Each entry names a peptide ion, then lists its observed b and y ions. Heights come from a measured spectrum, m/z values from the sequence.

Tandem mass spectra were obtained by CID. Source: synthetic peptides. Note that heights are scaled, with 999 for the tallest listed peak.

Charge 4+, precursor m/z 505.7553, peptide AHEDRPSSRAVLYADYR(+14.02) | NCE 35
{209.103, 70} = b2
{305.141, 20} = b5 2+
{338.146, 10} = b3
{352.198, 500} = y2
{353.667, 10} = b6 2+
{440.699, 20} = b8 2+
{453.173, 10} = b4
{467.225, 20} = y3
{471.249, 10} = y12 3+
{494.920, 30} = b13 3+
{518.750, 20} = b9 2+
{523.283, 30} = y13 3+
{538.262, 20} = y4
{556.941, 999} = b15 3+
{561.625, 70} = y14 3+
{603.802, 10} = b11 2+
{604.639, 509} = y15 3+
{609.274, 20} = b5
{650.326, 30} = y16 3+
{660.344, 70} = b12 2+
{701.325, 10} = y5
{706.327, 40} = b6
{741.876, 40} = b13 2+
{777.395, 20} = b14 2+

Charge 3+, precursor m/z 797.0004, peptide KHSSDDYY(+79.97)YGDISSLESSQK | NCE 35
{335.643, 20} = b6 2+
{362.203, 60} = y3
{417.175, 20} = b7 2+
{449.235, 180} = y4
{538.690, 70} = b8 2+
{547.272, 10} = y10 2+
{555.252, 20} = b5
{575.783, 20} = y11 2+
{578.278, 230} = y5
{620.221, 90} = b9 2+
{648.732, 110} = b10 2+
{657.315, 80} = y12 2+
{670.279, 30} = b6
{691.362, 170} = y6
{706.246, 390} = b11 2+
{762.788, 999} = b12 2+
{778.394, 380} = y7
{806.304, 90} = b13 2+
{833.342, 50} = b7
{849.820, 70} = b14 2+
{860.361, 30} = y14 2+
{865.426, 679} = y8
{906.362, 230} = b15 2+
{917.875, 20} = y15 2+
{970.883, 529} = b16 2+
{975.388, 10} = y16 2+
{978.510, 90} = y9
{1014.399, 210} = b17 2+
{1057.915, 30} = b18 2+
{1062.420, 20} = y18 2+
{1076.372, 90} = b8
{1093.537, 70} = y10
{1121.944, 200} = b19 2+
{1130.950, 10} = y19 2+
{1150.559, 70} = y11
{1239.435, 30} = b9
{1296.457, 30} = b10
{1313.622, 20} = y12
{1411.484, 60} = b11
{1524.568, 10} = b12

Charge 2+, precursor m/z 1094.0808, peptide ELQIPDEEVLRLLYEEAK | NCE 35
{347.193, 40} = y3
{371.193, 120} = b3
{476.235, 90} = y4
{484.277, 60} = b4
{581.329, 20} = b5
{639.298, 230} = y5
{661.851, 20} = b11 2+
{681.885, 50} = y11 2+
{696.356, 20} = b6
{718.393, 20} = b12 2+
{746.406, 270} = y12 2+
{752.383, 80} = y6
{774.935, 20} = b13 2+
{825.399, 40} = b7
{852.446, 859} = y14 2+
{856.467, 20} = b14 2+
{865.467, 100} = y7
{908.988, 340} = y15 2+
{920.988, 10} = b15 2+
{954.441, 20} = b8
{973.017, 120} = y16 2+
{985.509, 90} = b16 2+
{1021.568, 230} = y8
{1029.560, 460} = y17 2+
{1053.510, 110} = b9
{1134.652, 100} = y9
{1166.594, 40} = b10
{1233.720, 90} = y10
{1322.695, 80} = b11
{1362.763, 190} = y11
{1435.779, 80} = b12
{1491.805, 300} = y12
{1548.863, 310} = b13
{1606.832, 50} = y13
{1703.885, 999} = y14
{1711.927, 170} = b14
{1816.969, 70} = y15
{1840.969, 150} = b15
{1945.028, 10} = y16
{1970.012, 140} = b16